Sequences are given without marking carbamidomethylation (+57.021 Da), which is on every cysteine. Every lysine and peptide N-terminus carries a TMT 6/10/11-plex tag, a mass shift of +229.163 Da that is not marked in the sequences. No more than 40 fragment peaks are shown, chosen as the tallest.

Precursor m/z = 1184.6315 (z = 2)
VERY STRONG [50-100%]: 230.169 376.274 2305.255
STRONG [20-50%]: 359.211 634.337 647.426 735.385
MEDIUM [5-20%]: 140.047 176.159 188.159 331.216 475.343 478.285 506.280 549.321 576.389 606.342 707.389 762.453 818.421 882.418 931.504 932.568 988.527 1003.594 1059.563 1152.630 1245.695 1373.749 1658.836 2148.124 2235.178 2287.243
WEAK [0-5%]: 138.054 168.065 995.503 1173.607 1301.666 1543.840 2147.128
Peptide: EFQTM[Oxidation]LGANQAGLDATVK
Posterior probability: 99%
Elemental formula: C97[13C]8H172N24[15N]2O33S | Matched intensity: 68% | Bonds covered: 13 of 17 | Order not shown by the fragments: G7-A8, N9-Q10, A11-L13
Labelled peaks: [(230.169, "whole tag"), (331.216, "a1"), (359.211, "b1"), (376.274, "y1"), (475.343, "y2"), (478.285, "a2"), (506.280, "b2"), (576.389, "y3"), (606.342, "a3"), (634.337, "b3"), (647.426, "y4"), (707.389, "a4"), (735.385, "b4"), (762.453, "y5"), (818.421, "b5-CH4SO"), (882.418, "b5"), (931.504, "b6-CH4SO"), (988.527, "b7-CH4SO"), (995.503, "b6"), (1003.594, "y8"), (1059.563, "b8-CH4SO"), (1152.630, "p-CH4SO^2"), (1173.607, "b9-CH4SO"), (1245.695, "y10"), (1301.666, "b10-CH4SO"), (1373.749, "y12")]

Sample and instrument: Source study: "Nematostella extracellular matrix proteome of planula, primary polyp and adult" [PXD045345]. Species sampled: Nematostella vectensis. The sample: material: decellularized mesoglea (extracellular matrix). Digestion enzyme: trypsin. Acquired on Q Exactive.